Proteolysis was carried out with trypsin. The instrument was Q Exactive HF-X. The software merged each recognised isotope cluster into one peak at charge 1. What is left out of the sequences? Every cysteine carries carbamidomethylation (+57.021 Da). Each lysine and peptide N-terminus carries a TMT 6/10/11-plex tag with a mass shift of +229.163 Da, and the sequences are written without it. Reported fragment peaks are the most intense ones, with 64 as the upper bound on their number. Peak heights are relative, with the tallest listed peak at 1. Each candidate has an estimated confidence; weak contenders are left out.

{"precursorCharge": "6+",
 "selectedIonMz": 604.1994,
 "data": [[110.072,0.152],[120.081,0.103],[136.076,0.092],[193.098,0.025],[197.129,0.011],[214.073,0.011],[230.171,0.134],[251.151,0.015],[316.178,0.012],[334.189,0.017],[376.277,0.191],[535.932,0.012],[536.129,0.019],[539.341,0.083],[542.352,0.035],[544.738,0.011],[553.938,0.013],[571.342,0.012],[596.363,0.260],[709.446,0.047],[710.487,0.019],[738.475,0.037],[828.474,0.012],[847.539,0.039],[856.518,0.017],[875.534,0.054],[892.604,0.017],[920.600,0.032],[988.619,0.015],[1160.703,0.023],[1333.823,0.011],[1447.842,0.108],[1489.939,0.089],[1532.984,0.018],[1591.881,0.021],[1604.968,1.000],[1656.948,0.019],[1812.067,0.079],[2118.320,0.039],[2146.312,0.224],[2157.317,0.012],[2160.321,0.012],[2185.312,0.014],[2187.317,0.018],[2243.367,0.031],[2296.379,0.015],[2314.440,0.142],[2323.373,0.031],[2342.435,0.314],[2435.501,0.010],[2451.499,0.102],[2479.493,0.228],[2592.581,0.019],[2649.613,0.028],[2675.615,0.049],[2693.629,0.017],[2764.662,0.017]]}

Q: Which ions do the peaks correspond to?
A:
mz,ion
376.277,y1
539.341,y2
596.363,y3
709.446,y4
856.518,y5
571.342,y8^2
920.600,b4
1489.939,b7
1604.968,b8
2146.312,b11
2243.367,b12
2342.435,b13
2479.493,b14
2592.581,b15
2693.629,b16
2764.662,b17
2675.615,b16-H2O
892.604,a4
2118.320,a11
2314.440,a13
2451.499,a14
197.129,internal-PV
251.151,internal-HL
334.189,internal-PVH
542.352,internal-PSK
738.475,internal-PSKPV
875.534,internal-PSKPVH
110.072,Imm-H
120.081,Imm-F
136.076,Imm-Y
230.171,cleaved tag

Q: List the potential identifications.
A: {"VKSFPKDDPSKPVHLTAFLGYK": "very high, 99%"}

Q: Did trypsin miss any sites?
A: 2, namely after K2 and K6.

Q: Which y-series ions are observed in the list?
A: y1, y2, y3, y4, y5 and y8.

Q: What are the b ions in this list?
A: b4, b7, b8, b11, b12, b13, b14, b15, b16 and b17.

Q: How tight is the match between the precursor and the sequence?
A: Calculated m/z 604.1992 implies an error of +0.3 ppm.